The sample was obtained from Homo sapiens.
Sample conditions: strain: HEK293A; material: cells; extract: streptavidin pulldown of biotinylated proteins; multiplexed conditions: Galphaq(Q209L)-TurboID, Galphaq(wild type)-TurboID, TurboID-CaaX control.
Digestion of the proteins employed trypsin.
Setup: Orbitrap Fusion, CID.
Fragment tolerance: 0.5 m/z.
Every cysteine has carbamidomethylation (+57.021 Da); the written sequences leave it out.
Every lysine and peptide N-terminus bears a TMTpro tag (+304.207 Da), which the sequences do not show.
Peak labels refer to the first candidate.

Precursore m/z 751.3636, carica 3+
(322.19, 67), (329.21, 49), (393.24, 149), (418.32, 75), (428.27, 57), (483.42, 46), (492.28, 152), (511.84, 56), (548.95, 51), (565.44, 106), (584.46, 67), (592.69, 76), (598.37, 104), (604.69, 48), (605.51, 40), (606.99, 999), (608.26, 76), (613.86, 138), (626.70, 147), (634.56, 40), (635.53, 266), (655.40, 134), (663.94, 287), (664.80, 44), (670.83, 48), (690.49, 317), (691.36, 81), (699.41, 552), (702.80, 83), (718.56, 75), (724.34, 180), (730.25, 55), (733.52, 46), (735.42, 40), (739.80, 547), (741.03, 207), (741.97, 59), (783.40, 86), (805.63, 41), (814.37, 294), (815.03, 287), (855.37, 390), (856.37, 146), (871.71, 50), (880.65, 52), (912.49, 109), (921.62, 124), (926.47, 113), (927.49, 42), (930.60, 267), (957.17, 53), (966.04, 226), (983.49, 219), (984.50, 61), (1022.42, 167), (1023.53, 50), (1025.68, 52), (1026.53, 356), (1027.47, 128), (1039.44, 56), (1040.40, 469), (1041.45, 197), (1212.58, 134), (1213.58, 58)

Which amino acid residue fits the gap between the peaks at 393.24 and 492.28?
Gap of 99.04 observed, consistent with residue mass 99.07 for valine (V).

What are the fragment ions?
322.19 -> y2 +M[Oxidation]R, 393.24 -> y3 +A, 492.28 -> y4 +V, 855.37 -> y7 +TFD, 428.27 -> y7^2, 926.47 -> y8 +A, 983.49 -> y9 +G, 1040.40 -> y10 +G, 613.86 -> y11^2 +W, 670.83 -> y12^2 +N, 735.42 -> y13^2 +E, 418.32 -> b1 +L, 565.44 -> b2 +F, 783.40 -> b4 +SM, 912.49 -> b5 +E, 1026.53 -> b6 +N, 1212.58 -> b7 +W, 606.99 -> b7^2, 635.53 -> b8^2 +G, 663.94 -> b9^2 +G, 699.41 -> b10^2 +A, 930.60 -> b14^2, 966.04 -> b15^2 +A, 1039.44 -> b16^2 +M[Oxidation], 1022.42 -> y10-H2O, 511.84 -> y10-H2O^2, 690.49 -> b10-H2O^2, 814.37 -> b12-H2O^2, 921.62 -> b14-H2O^2, 856.37 -> y7 M+1, 927.49 -> y8 M+1, 984.50 -> y9 M+1, 1023.53 -> y10-H2O M+1, 1027.47 -> b6 M+1, 1041.45 -> y10 M+1, 1213.58 -> b7 M+1

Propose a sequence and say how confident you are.
LFSMENWGGATFDVAM[Oxidation]R - very strong

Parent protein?
Pyruvate carboxylase, mitochondrial (PC, P11498), residues 601 to 617.

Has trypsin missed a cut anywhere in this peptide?
Count: 0.

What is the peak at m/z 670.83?
The ion at m/z 670.83 is y12^2, corresponding to the last 12 residues (NWGGATFDVAMR), charge 2+.